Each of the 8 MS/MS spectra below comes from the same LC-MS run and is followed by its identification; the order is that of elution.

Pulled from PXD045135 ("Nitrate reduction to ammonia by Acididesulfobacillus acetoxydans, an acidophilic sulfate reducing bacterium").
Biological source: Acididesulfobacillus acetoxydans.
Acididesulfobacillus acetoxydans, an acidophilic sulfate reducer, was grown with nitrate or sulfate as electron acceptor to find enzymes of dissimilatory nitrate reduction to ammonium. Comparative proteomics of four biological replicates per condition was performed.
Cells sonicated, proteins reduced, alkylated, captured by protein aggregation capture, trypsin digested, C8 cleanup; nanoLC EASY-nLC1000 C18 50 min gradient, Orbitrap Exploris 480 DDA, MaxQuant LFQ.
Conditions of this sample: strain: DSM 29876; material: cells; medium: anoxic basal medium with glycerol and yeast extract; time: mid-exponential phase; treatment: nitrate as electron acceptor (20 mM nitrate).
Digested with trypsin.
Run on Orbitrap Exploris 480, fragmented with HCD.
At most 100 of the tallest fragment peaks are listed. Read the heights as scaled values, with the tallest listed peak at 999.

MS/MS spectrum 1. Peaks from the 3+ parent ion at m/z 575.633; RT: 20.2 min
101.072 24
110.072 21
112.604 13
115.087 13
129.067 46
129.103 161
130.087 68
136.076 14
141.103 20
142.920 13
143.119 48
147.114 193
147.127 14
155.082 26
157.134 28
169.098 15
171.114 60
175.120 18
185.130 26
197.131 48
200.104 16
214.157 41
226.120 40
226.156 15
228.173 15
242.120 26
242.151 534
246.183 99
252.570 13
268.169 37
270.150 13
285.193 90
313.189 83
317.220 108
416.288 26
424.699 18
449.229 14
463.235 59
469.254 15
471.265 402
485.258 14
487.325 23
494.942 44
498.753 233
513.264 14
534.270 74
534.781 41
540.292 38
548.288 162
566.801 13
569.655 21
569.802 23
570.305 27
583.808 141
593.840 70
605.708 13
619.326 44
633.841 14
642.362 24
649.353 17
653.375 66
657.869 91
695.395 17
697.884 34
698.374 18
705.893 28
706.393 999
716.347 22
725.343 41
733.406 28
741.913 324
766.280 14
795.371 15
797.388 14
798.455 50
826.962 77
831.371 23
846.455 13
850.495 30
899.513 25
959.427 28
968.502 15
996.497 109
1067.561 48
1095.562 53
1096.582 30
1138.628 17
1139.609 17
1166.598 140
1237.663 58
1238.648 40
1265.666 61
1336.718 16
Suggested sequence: GYHSTGLDQILAQGHK, 90%
Matched peaks:
immonium Q	101.07
immonium H	110.07
y(1)-H2O	129.10
y(1)-NH3	130.09
immonium Y	136.08
y(1)	147.11
y(4)	469.25
y(5)	540.29
y(6)	653.38
b(7)	716.35
b(8)	831.37
b(9)	959.43
Probably co-isolated: AGLAPQMRPDTVAVAVK, 3+, precursor 575.33. Ions: b(2) 129.07, b(3) 242.15, y(2) 246.18, b(4) 313.19, y(3) 317.22, y(4) 416.29, y(5) 487.33

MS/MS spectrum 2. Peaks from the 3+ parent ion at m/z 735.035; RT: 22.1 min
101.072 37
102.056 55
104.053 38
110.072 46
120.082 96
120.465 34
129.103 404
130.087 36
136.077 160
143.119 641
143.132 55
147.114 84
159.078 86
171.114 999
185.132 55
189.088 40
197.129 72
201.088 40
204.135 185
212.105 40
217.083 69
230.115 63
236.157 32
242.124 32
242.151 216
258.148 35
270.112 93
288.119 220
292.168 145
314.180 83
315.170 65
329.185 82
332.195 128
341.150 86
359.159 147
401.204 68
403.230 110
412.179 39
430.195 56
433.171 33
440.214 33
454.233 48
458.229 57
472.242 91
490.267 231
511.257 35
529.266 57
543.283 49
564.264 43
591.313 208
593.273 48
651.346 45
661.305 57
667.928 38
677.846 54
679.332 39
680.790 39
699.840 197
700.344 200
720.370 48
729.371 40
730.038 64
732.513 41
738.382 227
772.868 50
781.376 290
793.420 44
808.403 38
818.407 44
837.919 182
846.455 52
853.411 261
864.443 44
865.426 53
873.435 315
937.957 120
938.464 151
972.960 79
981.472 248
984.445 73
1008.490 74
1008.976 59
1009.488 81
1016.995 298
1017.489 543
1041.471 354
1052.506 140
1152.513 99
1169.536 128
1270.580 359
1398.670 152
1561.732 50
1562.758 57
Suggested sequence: VAASEALYKTQGMDFTSAQGK, 99%
Matched peaks:
immonium Q	101.07
immonium E	102.06
immonium M	104.05
immonium F	120.08
y(1)-H2O	129.10
y(1)-NH3	130.09
immonium Y	136.08
a(2)	143.12
y(1)	147.11
internal-AS	159.08
b(2)	171.11
internal-TS	189.09
internal-EA	201.09
y(2)	204.14
internal-TQ-H2O	212.11
internal-SE	217.08
internal-TQ	230.12
b(3)	242.15
internal-ASE-H2O	270.11
internal-ASE	288.12
internal-YK	292.17
y(3)-NH3	315.17
b(4)	329.19
y(3)	332.20
internal-AASE	359.16
internal-SEAL	401.20
y(4)	403.23
b(5)-H2O	440.21
b(5)	458.23
y(5)	490.27
b(6)-H2O	511.26
b(6)	529.27
y(6)	591.31
y(13)++	699.84
y(13)++ isotope	700.34
y(7)-H2O	720.37
y(7)	738.38
y(14)-NH3++	772.87
y(14)++	781.38
y(15)++	837.92
y(8)	853.41
y(16)-H2O++	864.44
y(16)++	873.44
y(17)++	937.96
y(17)++ isotope	938.46
y(18)-NH3++	972.96
y(18)++	981.47
y(9)	984.45
y(19)-NH3++	1008.49
y(19)++	1017.00
y(19)++ isotope	1017.49
y(10)	1041.47
y(20)++	1052.51
y(11)-NH3	1152.51
y(11)	1169.54
y(12)	1270.58
y(13)	1398.67
y(14)	1561.73

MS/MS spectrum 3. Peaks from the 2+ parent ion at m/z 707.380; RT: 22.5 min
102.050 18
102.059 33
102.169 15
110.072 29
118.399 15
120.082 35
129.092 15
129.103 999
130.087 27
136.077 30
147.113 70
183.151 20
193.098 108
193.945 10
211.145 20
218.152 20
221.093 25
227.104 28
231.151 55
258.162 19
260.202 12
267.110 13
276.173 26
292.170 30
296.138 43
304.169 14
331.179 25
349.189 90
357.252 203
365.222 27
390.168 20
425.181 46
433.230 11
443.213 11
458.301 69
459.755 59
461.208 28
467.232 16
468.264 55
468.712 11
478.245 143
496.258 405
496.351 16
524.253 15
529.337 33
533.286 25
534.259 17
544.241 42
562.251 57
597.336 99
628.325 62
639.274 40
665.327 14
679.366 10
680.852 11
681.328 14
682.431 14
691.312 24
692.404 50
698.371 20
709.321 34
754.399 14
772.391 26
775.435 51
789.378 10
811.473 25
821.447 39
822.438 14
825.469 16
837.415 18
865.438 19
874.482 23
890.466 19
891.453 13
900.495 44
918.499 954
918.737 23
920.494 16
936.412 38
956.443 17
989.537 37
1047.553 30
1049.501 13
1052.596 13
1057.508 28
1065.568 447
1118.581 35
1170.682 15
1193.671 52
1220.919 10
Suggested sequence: GYKFPEYATPIK, 99%
Matched peaks:
immonium F	120.08
y(1)-H2O	129.10
y(1)-NH3	130.09
immonium Y	136.08
y(1)	147.11
internal-PI-CO	183.15
a(2)	193.10
internal-PI	211.15
b(2)	221.09
internal-PE	227.10
y(2)	260.20
internal-KF	276.17
internal-YK	292.17
b(3)-H2O	331.18
b(3)	349.19
y(3)	357.25
internal-PEY	390.17
b(7)++	443.21
y(4)	458.30
y(8)++	459.76
internal-PEYA	461.21
a(4)	468.26
b(4)-H2O	478.25
b(4)	496.26
y(5)	529.34
y(9)++	533.29
internal-PEYAT	562.25
y(10)++	597.34
y(6)	692.40
p-H2O++	698.37
y(7)	821.45
y(8)-H2O	900.50
y(8)	918.50
y(9)-H2O	1047.55
b(9)	1057.51
y(9)	1065.57
y(10)	1193.67
Probably co-isolated: TGHEVDPAEIFAK, 2+, precursor 707.36. Ions: y(2) 218.15, b(3) 296.14, y(3) 365.22, b(4) 425.18, b(5) 524.25, b(6) 639.27, y(7) 775.44, y(8) 890.47, b(9) 936.41, y(9) 989.54, b(10) 1049.50, y(10) 1118.58

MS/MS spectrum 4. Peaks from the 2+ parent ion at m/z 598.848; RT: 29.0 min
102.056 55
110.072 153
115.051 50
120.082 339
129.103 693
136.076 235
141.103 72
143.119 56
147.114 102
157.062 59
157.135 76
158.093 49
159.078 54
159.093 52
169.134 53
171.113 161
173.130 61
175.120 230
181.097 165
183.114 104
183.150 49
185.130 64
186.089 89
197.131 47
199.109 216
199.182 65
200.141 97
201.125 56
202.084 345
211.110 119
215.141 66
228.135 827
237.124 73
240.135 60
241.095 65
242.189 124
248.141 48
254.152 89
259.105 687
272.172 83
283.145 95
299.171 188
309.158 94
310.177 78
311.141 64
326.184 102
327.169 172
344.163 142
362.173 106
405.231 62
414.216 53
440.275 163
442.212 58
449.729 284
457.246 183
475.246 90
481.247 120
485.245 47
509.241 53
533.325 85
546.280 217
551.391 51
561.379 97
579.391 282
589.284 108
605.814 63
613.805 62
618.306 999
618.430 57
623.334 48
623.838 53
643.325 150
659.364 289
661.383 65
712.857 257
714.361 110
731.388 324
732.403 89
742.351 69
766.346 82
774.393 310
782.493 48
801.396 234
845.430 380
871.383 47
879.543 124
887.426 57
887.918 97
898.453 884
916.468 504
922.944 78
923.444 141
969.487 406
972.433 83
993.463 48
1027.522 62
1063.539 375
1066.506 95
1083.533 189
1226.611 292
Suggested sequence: [-17.0265]-QLLKLPGGTMR, 90%
Matched peaks:
y(1)-NH3	158.09
y(1)	175.12
a(2)	197.13
a(5)	551.39
b(5)-H2O	561.38
b(5)	579.39
y(6)	618.31
y(7)-NH3	714.36
y(7)	731.39
Probably co-isolated: INAPSAWFYK, 2+, precursor 598.81. Ions: y(1) 147.11, b(2) 228.14, b(3) 299.17, y(2) 310.18, y(3) 457.25, y(4) 643.33, y(6) 801.40, y(8) 969.49

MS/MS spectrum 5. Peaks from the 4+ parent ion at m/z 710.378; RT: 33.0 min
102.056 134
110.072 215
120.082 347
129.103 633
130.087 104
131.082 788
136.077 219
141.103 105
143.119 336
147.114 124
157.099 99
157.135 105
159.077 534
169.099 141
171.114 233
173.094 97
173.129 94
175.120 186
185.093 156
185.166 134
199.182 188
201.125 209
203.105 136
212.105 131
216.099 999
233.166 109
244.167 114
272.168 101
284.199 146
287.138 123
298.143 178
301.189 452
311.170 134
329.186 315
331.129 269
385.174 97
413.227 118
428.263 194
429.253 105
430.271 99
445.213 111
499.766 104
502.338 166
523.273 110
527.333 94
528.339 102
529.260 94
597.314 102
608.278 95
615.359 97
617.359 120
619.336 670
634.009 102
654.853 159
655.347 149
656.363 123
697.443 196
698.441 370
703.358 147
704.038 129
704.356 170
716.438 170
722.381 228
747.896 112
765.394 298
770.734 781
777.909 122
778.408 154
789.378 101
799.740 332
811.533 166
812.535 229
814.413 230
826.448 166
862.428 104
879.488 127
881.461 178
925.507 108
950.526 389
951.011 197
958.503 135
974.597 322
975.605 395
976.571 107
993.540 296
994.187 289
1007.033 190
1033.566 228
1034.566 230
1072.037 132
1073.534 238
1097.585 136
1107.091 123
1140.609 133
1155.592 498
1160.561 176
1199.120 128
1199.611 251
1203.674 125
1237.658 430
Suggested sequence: SAGLISPAEYAKDLNAPFNYVDQVKK, 99%
Matched peaks:
immonium E	102.06
immonium F	120.08
y(1)-H2O	129.10
y(1)-NH3	130.09
a(2)	131.08
immonium Y	136.08
internal-PA-CO	141.10
internal-GL-CO	143.12
y(1)	147.11
internal-SP-CO	157.10
b(2)	159.08
internal-PA	169.10
internal-GL	171.11
internal-IS-CO	173.13
internal-SP	185.09
internal-IS	201.13
b(3)	216.10
internal-GLI	284.20
internal-PAE	298.14
a(4)	301.19
b(4)-H2O	311.17
b(4)	329.19
internal-SPAE	385.17
y(10)+++	413.23
y(4)	502.34
y(5)	617.36
y(10)++	619.34
y(11)++	654.85
y(12)-NH3++	703.36
y(6)	716.44
y(20)+++	770.73
y(21)+++	799.74
y(7)	879.49
y(15)-NH3++	881.46
y(16)++	925.51
y(8)	993.54
y(17)++	1007.03
y(9)	1140.61
y(20)++	1155.59
b(22)-NH3++	1160.56
y(21)++	1199.12
y(21)++ isotope	1199.61
y(10)	1237.66
Probably co-isolated: TGGDIYIGIVGPVR, 2+, precursor 708.90. Ions: y(1) 175.12, b(4) 331.13, y(4) 428.26, y(5) 527.33, y(7) 697.44

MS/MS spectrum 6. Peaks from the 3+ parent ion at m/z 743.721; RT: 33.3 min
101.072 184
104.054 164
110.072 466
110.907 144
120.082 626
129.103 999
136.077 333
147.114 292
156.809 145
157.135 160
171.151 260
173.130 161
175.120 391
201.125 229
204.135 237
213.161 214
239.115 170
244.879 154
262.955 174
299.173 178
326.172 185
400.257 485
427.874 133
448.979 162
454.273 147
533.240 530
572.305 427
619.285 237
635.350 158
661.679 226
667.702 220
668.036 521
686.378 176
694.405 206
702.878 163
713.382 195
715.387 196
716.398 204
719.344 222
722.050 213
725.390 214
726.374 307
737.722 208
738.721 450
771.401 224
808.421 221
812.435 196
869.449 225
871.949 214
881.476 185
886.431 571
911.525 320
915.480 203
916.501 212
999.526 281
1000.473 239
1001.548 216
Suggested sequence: VTDEFVEPTVILDAQGDPVGK, 90%
Matched peaks:
immonium Q	101.07
immonium F	120.08
y(1)-H2O	129.10
y(1)	147.11
a(2)	173.13
b(2)	201.13
y(2)	204.14
internal-VEP	326.17
y(4)	400.26
y(6)	572.31
p-H2O+++	737.72
y(8)	771.40
y(9)	886.43
y(10)	999.53
b(9)-H2O	1000.47

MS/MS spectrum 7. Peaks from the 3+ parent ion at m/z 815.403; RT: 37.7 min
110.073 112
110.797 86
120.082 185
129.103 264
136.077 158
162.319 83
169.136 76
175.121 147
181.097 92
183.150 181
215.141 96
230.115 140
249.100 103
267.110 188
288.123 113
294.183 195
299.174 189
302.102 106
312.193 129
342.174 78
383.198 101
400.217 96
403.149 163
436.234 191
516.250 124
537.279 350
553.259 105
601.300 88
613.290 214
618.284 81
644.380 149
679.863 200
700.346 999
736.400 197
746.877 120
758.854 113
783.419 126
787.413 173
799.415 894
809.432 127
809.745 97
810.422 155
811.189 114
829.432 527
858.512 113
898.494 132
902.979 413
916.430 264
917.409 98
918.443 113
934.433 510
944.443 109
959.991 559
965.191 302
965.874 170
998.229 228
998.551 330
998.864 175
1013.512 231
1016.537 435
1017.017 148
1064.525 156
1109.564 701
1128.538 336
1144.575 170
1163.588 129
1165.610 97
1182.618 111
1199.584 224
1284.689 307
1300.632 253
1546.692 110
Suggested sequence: QGITFTNGDPLTADDVVYTFNR, 99%
Matched peaks:
immonium F	120.08
immonium Y	136.08
y(1)	175.12
internal-TAD	288.12
internal-PLT-H2O	294.18
b(3)	299.17
internal-ADD	302.10
internal-PLT	312.19
b(4)-NH3	383.20
b(4)	400.22
internal-TADD	403.15
y(3)	436.23
y(4)	537.28
internal-PLTADD	613.29
y(5)	700.35
y(13)-H2O++	746.88
y(6)	799.42
y(7)	898.49
b(9)-H2O	916.43
b(9)-NH3	917.41
b(9)	934.43
y(8)	1013.51
y(19)-H2O++	1064.53
y(9)	1128.54
b(11)	1144.58
y(10)	1199.58
y(11)	1300.63
b(15)	1546.69

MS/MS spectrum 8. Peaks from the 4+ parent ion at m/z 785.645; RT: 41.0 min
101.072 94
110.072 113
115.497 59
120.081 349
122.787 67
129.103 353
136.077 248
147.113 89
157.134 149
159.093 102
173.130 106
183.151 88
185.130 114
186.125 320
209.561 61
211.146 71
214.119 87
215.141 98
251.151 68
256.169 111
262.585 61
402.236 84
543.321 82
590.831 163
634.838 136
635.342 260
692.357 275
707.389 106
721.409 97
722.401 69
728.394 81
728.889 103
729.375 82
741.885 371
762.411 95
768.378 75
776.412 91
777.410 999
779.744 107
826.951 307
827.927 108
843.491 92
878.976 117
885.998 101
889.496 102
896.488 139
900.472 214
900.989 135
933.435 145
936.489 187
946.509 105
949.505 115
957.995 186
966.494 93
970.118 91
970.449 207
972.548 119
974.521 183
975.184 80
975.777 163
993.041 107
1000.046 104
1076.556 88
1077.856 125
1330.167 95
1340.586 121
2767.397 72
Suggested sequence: KYLEDLGENYDFVAVDTEAGLEHISRR, 90%
Matched peaks:
immonium H	110.07
immonium F	120.08
immonium Y	136.08
y(11)++	634.84
y(12)++	692.36
y(13)++	741.89
b(6)	762.41
y(14)++	777.41
y(15)++	826.95
y(16)++	900.47
y(17)++	958.00
b(11)	1340.59